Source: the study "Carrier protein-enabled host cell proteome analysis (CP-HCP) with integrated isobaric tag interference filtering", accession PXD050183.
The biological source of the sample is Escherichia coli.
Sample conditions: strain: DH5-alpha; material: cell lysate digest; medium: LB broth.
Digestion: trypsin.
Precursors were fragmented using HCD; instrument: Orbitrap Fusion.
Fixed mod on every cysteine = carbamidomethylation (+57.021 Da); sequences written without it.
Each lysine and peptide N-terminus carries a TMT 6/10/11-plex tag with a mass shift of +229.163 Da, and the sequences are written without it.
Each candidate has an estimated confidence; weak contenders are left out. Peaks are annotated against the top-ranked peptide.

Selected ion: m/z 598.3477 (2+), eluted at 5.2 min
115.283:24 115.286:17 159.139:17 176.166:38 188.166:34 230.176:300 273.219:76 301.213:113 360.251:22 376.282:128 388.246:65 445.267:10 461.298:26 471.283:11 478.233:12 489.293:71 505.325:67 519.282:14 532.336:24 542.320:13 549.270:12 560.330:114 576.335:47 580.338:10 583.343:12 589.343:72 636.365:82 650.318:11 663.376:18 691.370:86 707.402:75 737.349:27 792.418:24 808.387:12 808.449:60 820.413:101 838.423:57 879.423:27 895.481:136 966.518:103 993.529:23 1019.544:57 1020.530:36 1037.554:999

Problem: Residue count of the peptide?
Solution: Its length is 7 residues.

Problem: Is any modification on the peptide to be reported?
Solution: No reportable modification.

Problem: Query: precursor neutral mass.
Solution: 1194.681 Da, i.e. (m/z − 1.00728) × 2.

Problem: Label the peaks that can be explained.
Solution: y6 895.481 | y1 376.282 | b4 560.330 | b1 301.213 | b6 820.413 | b5 691.370 | y3 636.365 | a1 273.219 | y4 707.402 | precursor-18^2 589.343 | b3 489.293 | y2 505.325 | b2 388.246 | y5 808.449 | a3 461.298 | a6 792.418 | a4 532.336 | a2 360.251 | a5 663.376 | b4-18 542.320 | b3-18 471.283

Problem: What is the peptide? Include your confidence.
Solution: ASTAMEK
How sure: very high
Lower-ranked matches: none in contention